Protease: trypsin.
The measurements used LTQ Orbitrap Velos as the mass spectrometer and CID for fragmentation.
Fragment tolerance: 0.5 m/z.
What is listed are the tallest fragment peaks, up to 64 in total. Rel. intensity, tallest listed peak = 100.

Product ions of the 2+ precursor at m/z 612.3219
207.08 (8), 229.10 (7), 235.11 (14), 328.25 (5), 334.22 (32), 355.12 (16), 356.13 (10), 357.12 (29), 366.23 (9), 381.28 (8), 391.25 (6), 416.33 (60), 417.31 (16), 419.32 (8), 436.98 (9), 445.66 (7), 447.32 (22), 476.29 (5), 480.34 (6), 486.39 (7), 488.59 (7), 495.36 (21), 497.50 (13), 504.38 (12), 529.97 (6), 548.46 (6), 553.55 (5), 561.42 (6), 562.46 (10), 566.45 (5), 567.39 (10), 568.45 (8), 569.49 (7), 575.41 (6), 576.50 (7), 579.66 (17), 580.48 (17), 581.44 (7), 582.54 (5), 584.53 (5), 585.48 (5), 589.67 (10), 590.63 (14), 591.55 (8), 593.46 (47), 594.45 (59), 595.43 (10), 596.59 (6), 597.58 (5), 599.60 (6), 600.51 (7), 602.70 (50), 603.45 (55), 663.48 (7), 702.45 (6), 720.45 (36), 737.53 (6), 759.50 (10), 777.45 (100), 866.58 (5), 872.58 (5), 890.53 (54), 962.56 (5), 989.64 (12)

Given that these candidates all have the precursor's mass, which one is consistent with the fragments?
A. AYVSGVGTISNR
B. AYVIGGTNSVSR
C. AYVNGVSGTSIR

Chosen: B (AYVIGGTNSVSR). Matched fragment ions of the b and y series: 8 for A, 15 for B and 8 for C.

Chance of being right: 0.99
Fragment assignments:
y5	562.46
y6	663.48
y7	720.45
y8	777.45
y9	890.53
y10	989.64
y10++	495.36
b2	235.11
b3	334.22
b4	447.32
b5	504.38
b6	561.42
b10	962.56
y7-H2O	702.45
y9-H2O	872.58
y9-H2O++	436.98
a2	207.08
a4	419.32
a5	476.29
b8-NH3 or y8-H2O	759.50
prec-H2O++	603.45